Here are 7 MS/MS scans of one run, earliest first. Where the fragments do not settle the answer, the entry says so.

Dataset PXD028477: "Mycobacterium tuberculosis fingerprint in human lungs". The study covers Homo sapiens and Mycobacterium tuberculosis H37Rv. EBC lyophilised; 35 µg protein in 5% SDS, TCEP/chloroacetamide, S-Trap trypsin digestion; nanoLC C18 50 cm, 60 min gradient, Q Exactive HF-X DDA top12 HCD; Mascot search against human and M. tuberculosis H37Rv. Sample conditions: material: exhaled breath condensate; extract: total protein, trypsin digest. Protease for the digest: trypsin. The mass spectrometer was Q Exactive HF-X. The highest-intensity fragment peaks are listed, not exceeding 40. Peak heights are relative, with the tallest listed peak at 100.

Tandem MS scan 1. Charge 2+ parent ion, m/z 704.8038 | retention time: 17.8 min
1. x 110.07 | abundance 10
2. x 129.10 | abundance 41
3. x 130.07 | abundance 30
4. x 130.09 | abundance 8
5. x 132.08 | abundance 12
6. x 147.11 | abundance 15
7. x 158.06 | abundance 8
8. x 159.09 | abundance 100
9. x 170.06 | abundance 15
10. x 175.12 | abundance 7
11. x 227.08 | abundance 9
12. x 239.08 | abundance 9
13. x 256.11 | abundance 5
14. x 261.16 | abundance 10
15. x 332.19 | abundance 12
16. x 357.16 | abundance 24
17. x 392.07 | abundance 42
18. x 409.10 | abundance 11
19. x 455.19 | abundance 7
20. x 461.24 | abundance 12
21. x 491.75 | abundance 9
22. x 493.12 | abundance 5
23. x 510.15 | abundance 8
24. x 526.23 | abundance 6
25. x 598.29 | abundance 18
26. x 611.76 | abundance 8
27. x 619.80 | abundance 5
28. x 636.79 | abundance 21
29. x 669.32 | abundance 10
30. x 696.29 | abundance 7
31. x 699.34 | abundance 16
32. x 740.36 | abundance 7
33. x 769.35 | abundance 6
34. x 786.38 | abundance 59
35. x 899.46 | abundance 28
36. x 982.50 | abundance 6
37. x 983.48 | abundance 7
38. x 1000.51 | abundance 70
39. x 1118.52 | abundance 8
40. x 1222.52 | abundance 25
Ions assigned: 147.11 = y1; 261.16 = y2; 332.19 = y3; 461.24 = y4; 598.29 = y5; 699.34 = y6; 786.38 = y7; 899.46 = y8; 1000.51 = y9; 1222.52 = y10; 611.76 = y10(2+); 409.10 = b2; 510.15 = b3; 129.10 = y1-H2O; 130.09 = y1-NH3; 769.35 = y7-NH3; 982.50 = y9-H2O; 983.48 = y9-NH3; 491.75 = y9-H2O(2+); 696.29 = p-NH3(2+); 455.19 = int STHE; 110.07 = H immonium; 159.09 = W immonium
Peptide call: WC(+119.00)TISTHEANK - highly likely, 90%
Theoretical neutral mass: 1407.5911 Da; Intensity explained: 69%; Species: Bos taurus

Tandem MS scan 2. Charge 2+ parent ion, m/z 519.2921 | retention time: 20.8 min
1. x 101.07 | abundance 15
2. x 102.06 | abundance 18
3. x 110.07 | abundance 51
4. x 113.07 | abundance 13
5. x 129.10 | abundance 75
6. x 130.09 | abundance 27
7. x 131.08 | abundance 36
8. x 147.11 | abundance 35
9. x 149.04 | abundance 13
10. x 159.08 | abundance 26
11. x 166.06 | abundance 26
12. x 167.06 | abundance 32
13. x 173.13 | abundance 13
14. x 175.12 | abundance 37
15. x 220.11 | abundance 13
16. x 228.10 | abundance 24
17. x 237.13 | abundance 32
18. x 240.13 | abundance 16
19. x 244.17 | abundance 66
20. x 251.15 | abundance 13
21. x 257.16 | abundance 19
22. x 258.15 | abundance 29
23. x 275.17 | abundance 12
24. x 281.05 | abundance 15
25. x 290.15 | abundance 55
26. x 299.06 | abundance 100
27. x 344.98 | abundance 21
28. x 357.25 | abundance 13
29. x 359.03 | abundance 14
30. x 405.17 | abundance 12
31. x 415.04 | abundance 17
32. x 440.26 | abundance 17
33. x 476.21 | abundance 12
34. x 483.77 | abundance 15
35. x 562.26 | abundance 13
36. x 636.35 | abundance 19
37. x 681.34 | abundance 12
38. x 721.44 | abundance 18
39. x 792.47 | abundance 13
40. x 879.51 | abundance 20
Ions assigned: 147.11 = y1; 244.17 = y2; 357.25 = y3; 721.44 = y6; 792.47 = y7; 879.51 = y8; 440.26 = y8(2+); 483.77 = y9(2+); 159.08 = b2; 681.34 = b7; 129.10 = y1-H2O; 130.09 = y1-NH3; 228.10 = b3-H2O; 131.08 = a2; 110.07 = H immonium
Peptide call: ASSANLHLPK - almost certain, 99%
Theoretical neutral mass: 1036.5665 Da; Intensity explained: 44%; Species: Bos taurus

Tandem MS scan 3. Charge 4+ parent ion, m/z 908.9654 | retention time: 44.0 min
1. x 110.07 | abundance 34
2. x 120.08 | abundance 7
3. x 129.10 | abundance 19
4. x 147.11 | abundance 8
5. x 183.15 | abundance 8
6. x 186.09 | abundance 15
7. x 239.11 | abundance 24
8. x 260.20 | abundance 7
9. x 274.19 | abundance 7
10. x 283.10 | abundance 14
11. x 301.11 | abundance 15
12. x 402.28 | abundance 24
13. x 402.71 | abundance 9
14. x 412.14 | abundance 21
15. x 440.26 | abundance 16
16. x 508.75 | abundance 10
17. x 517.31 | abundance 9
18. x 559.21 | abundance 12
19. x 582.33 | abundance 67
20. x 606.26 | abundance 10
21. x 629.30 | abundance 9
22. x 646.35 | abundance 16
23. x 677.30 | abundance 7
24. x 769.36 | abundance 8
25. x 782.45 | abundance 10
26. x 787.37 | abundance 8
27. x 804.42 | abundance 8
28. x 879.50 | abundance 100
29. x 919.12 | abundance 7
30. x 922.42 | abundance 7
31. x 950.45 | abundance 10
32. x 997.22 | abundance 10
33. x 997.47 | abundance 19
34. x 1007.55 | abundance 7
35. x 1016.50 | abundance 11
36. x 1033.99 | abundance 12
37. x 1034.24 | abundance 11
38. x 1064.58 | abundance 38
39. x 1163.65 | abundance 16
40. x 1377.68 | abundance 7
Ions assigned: 274.19 = y2; 582.33 = y6; 782.45 = y8; 879.50 = y9; 440.26 = y9(2+); 1007.55 = y10; 1064.58 = y11; 1163.65 = y12; 239.11 = b2; 629.30 = b6; 787.37 = b8; 1377.68 = b27(2+); 769.36 = b8-H2O; 997.47 = b10-H2O; 186.09 = int GQ; 110.07 = H immonium; 120.08 = F immonium
Peptide call: HTFSGVASVESSSGEAFHVGK(+57.02)TPIVGQPSIPGGPVR - less likely, 15% or HTFSGVASVESSSGEAFH(+57.02)VGKTPIVGQPSIPGGPVR - less likely, 15% or other - more likely than not, 70%

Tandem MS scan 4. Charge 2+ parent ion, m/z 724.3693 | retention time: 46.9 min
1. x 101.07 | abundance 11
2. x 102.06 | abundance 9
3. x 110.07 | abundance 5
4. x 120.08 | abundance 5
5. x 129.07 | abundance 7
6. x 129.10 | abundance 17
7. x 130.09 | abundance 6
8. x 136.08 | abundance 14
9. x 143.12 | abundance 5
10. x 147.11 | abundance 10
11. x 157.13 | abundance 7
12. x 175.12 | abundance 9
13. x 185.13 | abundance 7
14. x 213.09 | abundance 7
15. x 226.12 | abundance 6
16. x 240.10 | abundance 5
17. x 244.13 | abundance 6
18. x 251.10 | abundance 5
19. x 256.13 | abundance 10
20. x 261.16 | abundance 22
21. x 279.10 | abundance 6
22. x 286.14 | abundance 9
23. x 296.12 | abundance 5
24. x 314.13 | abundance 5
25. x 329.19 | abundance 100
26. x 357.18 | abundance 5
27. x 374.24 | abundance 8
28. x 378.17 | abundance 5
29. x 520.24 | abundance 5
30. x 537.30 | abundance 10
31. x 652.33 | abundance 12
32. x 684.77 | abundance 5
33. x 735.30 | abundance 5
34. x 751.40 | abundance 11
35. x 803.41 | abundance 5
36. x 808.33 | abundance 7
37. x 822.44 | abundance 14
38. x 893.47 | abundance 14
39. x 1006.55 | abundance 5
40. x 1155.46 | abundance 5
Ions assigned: 147.11 = y1; 803.41 = y6; 256.13 = b2; 129.10 = y1-H2O; 130.09 = y1-NH3; 652.33 = y10-NH3(2+); 101.07 = Q immonium; 102.06 = E immonium; 110.07 = H immonium; 120.08 = F immonium; 136.08 = Y immonium
Peptide call: (+27.99)-VQFELHYQEVK - about even, 40% or other - about even, 60%

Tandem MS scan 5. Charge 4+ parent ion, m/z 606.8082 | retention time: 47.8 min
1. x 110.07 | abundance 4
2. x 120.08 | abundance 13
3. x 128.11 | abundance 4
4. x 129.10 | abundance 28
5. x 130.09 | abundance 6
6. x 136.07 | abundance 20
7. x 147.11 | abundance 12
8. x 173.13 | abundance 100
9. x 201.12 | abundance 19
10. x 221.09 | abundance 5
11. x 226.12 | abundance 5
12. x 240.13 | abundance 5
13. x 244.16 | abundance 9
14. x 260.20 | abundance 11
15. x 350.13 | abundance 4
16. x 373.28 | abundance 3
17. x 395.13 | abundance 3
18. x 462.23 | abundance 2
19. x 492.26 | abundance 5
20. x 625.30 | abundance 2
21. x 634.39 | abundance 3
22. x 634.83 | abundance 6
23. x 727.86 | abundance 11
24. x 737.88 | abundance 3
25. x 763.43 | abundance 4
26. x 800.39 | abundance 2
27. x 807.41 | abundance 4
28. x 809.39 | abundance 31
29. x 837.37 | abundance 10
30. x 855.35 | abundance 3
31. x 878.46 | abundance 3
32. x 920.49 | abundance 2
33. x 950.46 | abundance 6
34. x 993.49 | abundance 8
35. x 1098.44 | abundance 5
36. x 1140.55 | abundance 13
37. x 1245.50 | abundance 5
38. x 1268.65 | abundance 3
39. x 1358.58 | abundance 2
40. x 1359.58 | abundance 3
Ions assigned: 147.11 = y1; 807.41 = y7; 920.49 = y8; 737.88 = y14(2+); 837.37 = b7; 950.46 = b8; 129.10 = y1-H2O; 130.09 = y1-NH3; 110.07 = H immonium
Peptide call: AVEH(+57.02)LDDLPGALSELSDLHAHK - less likely, 20% or AVE(+57.02)HLDDLPGALSELSDLHAHK - less likely, 5% or other - more likely than not, 75%

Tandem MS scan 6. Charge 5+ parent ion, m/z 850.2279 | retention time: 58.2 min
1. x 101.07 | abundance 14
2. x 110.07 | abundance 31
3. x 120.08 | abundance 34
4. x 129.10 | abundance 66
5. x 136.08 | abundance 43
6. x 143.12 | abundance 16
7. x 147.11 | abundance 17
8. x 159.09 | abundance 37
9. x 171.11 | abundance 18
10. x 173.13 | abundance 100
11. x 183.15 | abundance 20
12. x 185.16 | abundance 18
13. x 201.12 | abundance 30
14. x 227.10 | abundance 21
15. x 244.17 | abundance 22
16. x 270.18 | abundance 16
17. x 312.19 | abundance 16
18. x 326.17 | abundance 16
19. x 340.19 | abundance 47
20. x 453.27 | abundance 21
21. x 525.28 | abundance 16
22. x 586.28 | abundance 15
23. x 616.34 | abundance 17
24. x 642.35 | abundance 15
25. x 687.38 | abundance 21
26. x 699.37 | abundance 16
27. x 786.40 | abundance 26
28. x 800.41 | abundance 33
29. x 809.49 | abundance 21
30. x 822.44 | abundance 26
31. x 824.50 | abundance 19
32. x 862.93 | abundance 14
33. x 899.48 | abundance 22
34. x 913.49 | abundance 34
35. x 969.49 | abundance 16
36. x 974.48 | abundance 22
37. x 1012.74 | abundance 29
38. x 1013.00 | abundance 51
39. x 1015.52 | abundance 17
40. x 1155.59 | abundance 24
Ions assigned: 147.11 = y1; 525.28 = y5; 800.41 = y7; 913.49 = y8; 201.12 = b2; 786.40 = b8; 899.48 = b9; 129.10 = y1-H2O; 173.13 = a2; 101.07 = Q immonium; 110.07 = H immonium; 120.08 = F immonium; 159.09 = W immonium
Peptide call: TVGGKEDVIWELLNHAQEHFGKDKPDNFQLFQSPHGK as its M+1 isotope - about even, 45% or TVGGKEDVIWELLN(+0.98)HAQEHFGKDKPDNFQLFQSPHGK - less likely, 5% or other - about even, 50%

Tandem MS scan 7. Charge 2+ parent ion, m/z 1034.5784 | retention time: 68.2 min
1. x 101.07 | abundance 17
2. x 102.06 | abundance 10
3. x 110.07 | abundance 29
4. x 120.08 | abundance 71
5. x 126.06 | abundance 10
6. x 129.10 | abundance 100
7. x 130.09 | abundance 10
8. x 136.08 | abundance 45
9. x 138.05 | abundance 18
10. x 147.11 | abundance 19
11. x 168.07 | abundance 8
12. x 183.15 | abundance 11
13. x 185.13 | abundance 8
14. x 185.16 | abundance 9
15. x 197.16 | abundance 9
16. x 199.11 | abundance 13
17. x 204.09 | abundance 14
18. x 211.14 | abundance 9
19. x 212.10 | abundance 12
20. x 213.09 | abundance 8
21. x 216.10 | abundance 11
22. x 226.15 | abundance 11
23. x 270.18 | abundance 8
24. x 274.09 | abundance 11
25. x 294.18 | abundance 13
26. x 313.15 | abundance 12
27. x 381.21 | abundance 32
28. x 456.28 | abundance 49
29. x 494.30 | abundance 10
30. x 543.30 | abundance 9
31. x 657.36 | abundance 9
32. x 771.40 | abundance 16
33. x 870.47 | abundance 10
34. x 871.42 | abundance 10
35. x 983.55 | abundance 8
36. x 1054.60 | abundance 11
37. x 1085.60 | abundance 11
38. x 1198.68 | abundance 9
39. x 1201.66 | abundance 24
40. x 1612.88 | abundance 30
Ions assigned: 147.11 = y1; 294.18 = y2; 381.21 = y3; 494.30 = y4; 657.36 = y5; 771.40 = y6; 870.47 = y7; 983.55 = y8; 1054.60 = y9; 1201.66 = y10; 1612.88 = y14; 456.28 = b4; 1085.60 = b10; 543.30 = b10(2+); 1198.68 = b11; 129.10 = y1-H2O; 130.09 = y1-NH3; 211.14 = b2-NH3; 185.13 = int AL; 212.10 = int PN; 213.09 = int DP; 216.10 = int NT; 313.15 = int PNT; 120.08 = F immonium; 136.08 = Y immonium
Peptide call: KVLDPNTVFALVNYISFK - almost certain, 99%
Theoretical neutral mass: 2067.1405 Da; Intensity explained: 74%; Species: Bos taurus